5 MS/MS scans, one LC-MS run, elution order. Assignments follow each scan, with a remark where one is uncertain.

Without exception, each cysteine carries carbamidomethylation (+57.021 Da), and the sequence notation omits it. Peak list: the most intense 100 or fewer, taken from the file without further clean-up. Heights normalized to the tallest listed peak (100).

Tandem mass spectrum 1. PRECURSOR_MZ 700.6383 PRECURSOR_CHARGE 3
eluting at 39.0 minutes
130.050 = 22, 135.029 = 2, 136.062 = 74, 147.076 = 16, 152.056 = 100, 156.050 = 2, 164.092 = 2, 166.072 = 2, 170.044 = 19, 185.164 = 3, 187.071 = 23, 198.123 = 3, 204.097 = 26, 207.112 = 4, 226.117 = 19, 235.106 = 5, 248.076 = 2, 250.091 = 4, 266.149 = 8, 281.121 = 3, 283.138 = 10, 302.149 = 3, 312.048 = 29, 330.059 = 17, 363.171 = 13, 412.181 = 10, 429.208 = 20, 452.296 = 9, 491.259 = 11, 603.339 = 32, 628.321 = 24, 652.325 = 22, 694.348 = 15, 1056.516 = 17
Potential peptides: {"YAQTS(+79.97)PQGMPQHPPAPQGQ": 0.80, "YAQT(+79.97)SPQGMPQHPPAPQGQ": 0.10}
Localization is not certain.
Source protein: Far upstream element-binding protein 1 (FUBP1, Q96AE4) | Location: 626-644
Ion assignments, assuming the first: 130.050 -> y1-NH3, 147.076 -> y1, 187.071 -> y2-NH3, 204.097 -> y2, 207.112 -> a2, 235.106 -> b2, 266.149 -> internal-PPA, 283.138 -> internal-PQG, 412.181 -> y4-NH3, 429.208 -> y4, 491.259 -> internal-PPAPQ, 628.321 -> internal-PQHPPA, 694.348 -> y7, 1056.516 -> y10

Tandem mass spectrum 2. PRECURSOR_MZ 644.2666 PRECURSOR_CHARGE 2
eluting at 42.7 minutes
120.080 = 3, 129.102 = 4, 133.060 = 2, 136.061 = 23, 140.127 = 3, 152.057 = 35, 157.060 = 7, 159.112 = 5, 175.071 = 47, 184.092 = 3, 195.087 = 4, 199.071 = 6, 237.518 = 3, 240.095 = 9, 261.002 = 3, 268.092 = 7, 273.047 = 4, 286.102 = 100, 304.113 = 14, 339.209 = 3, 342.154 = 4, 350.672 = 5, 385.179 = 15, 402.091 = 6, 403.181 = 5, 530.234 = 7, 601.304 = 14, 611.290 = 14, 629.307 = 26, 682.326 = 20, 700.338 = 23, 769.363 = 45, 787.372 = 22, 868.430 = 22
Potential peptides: {"HTFSGVASVESS(+79.97)": 0.80, "HTFSGVASVES(+79.97)S": 0.20}
Localization is not certain.
Source protein: Alpha-2-HS-glycoprotein (AHSG, P12763) | Location: 313-324
Ion assignments, assuming the first: 120.080 -> F immonium, 175.071 -> y2-H3PO4, 273.047 -> y2, 304.113 -> y3-H3PO4, 350.672 -> b7++, 385.179 -> b8-H2O++, 402.091 -> y3, 403.181 -> y4-H3PO4, 530.234 -> b5, 601.304 -> a6, 611.290 -> b6-H2O, 629.307 -> b6, 682.326 -> b7-H2O, 700.338 -> b7, 769.363 -> b8-H2O, 787.372 -> b8, 868.430 -> b9-H2O

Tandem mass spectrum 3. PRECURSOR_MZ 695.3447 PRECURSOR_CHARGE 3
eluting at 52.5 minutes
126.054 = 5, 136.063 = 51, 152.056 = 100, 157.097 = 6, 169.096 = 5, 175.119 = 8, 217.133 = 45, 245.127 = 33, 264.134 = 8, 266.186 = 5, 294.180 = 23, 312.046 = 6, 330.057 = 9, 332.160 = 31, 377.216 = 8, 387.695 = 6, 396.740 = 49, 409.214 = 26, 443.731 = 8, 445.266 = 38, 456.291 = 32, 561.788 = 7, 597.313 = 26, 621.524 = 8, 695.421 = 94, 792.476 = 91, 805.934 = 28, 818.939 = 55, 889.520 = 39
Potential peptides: {"PFSPPVTSNTS(+79.97)PPPAAPLAR": 0.45, "PFSPPVTS(+79.97)NTSPPPAAPLAR": 0.20, "PFSPPVT(+79.97)SNTSPPPAAPLAR": 0.10, "PFSPPVTSNT(+79.97)SPPPAAPLAR": 0.05, "anything else": 0.20}
Localization is not certain.
Source protein: F-BAR domain only protein 2 (FCHO2, Q0JRZ9) | Location: 486-505
Ion assignments, assuming the first: 169.096 -> internal-PA, 175.119 -> y1, 217.133 -> a2, 245.127 -> b2, 294.180 -> internal-PPV, 332.160 -> b3, 396.740 -> y8++, 445.266 -> y9++, 456.291 -> y4, 792.476 -> y8, 889.520 -> y9

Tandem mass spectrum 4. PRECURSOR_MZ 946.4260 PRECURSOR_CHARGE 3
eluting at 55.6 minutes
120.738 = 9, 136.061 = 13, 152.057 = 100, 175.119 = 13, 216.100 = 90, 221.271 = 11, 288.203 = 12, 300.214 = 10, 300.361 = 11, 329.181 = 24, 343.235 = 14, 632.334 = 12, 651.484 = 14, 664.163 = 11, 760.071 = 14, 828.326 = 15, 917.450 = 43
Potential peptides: {"SQLPT(+79.97)LEQDGGTQN(+0.98)PVSSPGMSQELR": 0.25, "SQLPTLEQDGGTQNPVSS(+79.97)PGMSQELR selected as M+1": 0.15, "SQLPT(+79.97)LEQDGGTQ(+0.98)NPVSSPGMSQELR": 0.10, "SQLPT(+79.97)LEQ(+0.98)DGGTQNPVSSPGMSQELR": 0.05, "anything else": 0.45}
Ion assignments, assuming the first: 175.119 -> y1, 216.100 -> b2, 288.203 -> y2, 329.181 -> b3, 632.334 -> y5, 917.450 -> y8

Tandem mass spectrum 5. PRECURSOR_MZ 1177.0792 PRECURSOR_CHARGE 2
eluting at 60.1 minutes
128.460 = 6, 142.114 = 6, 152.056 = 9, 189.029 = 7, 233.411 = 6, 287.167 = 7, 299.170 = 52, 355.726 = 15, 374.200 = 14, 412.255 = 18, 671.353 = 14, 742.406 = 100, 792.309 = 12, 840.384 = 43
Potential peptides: {"AVQLMQQVASN(+0.98)GATLPS(+79.97)ALSASK": 0.20, "AVQLMQQVASNGATLPSALSAS(+79.97)K selected as M+1": 0.20, "AVQLMQQVASNGATLPSALS(+79.97)ASK selected as M+1": 0.15, "anything else": 0.45}
Ion assignments, assuming the first: 287.167 -> y3-H2O, 299.170 -> b3, 374.200 -> y4-H2O, 412.255 -> b4, 671.353 -> b6, 742.406 -> y8-H3PO4, 840.384 -> y8

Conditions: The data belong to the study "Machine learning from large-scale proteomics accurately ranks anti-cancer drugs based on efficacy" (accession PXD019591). This sample is of Homo sapiens origin. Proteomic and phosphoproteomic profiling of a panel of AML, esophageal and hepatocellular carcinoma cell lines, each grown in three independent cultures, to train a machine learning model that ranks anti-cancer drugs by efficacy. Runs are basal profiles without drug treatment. The sample: material: cancer cell line. Proteins were cut into peptides with trypsin. Tandem mass spectra were obtained on Q Exactive Plus.